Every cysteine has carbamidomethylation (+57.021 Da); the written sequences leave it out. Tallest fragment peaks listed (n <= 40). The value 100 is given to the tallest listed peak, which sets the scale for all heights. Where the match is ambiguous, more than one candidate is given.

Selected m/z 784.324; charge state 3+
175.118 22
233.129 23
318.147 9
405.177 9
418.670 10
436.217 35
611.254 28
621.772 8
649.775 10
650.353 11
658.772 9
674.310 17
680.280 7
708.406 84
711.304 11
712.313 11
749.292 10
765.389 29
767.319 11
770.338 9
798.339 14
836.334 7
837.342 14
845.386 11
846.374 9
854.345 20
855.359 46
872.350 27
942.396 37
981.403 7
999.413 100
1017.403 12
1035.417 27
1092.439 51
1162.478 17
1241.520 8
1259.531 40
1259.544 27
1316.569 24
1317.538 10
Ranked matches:
#1 HGSGSGQSSSYGPYGSGSGW(+31.99)SSSR: 85%
#2 something else: 15%
Mods: dioxidation on W20
Intensity explained: 68%
Bonds covered: 12 of 23
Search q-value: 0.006
Protein: Hornerin (HRNR, Q86YZ3)
Protein's organism: Homo sapiens
Precursor neutral mass: 2349.950 Da
Order not fixed by the main ion series: H1-Q7, G19-W20
Interpreted peaks: y1 at 175.118 | internal YGP at 318.147 | internal SYGP at 405.177 | y4 at 436.217 | b7 at 611.254 | y13-H2O++ at 649.775 | y13++ at 658.772 | b8-H2O at 680.280 | y6 at 711.304 | b9-H2O at 767.319 | y7 at 798.339 | y8-H2O at 837.342 | b10-H2O at 854.345 | y8 at 855.359 | b10 at 872.350 | y9 at 942.396 | y10-H2O at 981.403 | y10 at 999.413 | b11-H2O at 1017.403 | b11 at 1035.417 | b12 at 1092.439 | y11 at 1162.478 | y12-H2O at 1241.520 | y12 at 1259.531 | y13 at 1316.569

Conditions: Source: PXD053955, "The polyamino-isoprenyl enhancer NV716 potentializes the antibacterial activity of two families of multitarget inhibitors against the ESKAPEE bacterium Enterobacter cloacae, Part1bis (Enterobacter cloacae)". Organism of origin: Enterobacter cloacae. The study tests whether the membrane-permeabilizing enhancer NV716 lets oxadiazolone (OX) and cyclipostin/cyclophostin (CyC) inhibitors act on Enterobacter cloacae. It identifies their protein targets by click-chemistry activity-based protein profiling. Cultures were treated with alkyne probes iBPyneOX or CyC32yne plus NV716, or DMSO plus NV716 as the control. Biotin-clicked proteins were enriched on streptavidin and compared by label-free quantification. The sample: strain: ATCC 23355; material: cell lysate; extract: streptavidin enrichment of click-labelled proteins. Digestion was done with trypsin. Spectra from Q Exactive Plus. Charge deconvolution was applied to those fragments whose charge was readable.